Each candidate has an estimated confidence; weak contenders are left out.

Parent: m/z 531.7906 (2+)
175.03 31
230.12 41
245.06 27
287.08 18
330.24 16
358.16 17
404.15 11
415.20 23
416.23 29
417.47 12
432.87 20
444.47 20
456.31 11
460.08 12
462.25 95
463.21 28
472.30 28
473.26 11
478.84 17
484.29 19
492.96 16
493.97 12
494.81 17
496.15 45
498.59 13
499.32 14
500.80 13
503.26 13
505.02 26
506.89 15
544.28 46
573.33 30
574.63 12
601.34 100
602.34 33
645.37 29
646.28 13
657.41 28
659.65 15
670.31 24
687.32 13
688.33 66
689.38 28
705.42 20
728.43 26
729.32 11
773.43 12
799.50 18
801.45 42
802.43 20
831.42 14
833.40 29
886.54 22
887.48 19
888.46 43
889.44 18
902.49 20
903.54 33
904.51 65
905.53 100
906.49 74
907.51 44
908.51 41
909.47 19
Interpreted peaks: b5 (601.34) | y4 (462.25) | b6 (688.33) | b8 (888.46) | b7 (801.45) | b5 isotope (602.34) | y1 (175.03) | y4 isotope (463.21) | b4 (472.30) | b6 isotope (689.38) | b6-H2O (670.31) | b3 (415.20) | y7 (705.42) | b7 isotope (802.43) | b8 isotope (889.44) | b2 (358.16) | a2 (330.24) | y7-H2O (687.32) | b4 isotope (473.26)
Peptide call: (+229.16)-GAGGESLSR
How sure: very high, 99%
Runners-up: none found
Chemical formula: C40[13C]4H76N13[15N]O16
Precursor mass error: -0.2 ppm
Bonds covered: 7 of 8
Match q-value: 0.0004
Measured neutral mass: 1061.567 Da
Order taken from the database: G1-A2

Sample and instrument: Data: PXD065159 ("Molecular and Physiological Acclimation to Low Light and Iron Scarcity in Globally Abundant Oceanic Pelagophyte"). Sampled organism(s): Pelagomonas calceolata. Cell pellets lysed, proteins reduced, alkylated, trypsin digested, C18 desalted, TMT10plex labelled with pooled reference channels, five sets fractionated by high-pH C18 and analysed on an LTQ Orbitrap Velos. The protein sample was treated with trypsin for digestion. The instrument was LTQ Orbitrap Velos, and the fragmentation method was CID. Fragment masses are of low resolution, good to about 0.5 m/z.